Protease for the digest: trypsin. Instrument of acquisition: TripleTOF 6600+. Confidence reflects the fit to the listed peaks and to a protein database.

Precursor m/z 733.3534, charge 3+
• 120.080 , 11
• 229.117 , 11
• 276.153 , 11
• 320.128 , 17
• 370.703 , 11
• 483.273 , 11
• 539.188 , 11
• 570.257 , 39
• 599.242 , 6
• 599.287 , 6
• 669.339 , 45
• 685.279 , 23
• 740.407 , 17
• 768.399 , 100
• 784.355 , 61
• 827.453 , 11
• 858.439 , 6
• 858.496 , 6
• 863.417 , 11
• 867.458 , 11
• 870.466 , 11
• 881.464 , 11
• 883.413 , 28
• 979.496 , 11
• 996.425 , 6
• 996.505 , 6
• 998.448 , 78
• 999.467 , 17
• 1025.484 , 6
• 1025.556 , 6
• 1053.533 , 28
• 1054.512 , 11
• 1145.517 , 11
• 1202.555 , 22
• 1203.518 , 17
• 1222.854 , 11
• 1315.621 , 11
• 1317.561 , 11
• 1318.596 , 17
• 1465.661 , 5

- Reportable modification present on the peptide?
  No modification to report.

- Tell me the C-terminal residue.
  Lysine (K).

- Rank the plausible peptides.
  1. HVVFGEVLDGFDVVDYMEK	99%

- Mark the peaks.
    768.399 b7
  998.448 y8
  784.355 y6
  669.339 b6
  570.257 y4
  883.413 y7
  1053.533 b10
  685.279 y5
  1202.555 y10
  740.407 a7
  1315.621 b12
  120.080 immonium F
  229.117 EV internal
  276.153 y2
  483.273 b4
  1145.517 y9
  1317.561 y11
  996.505 b9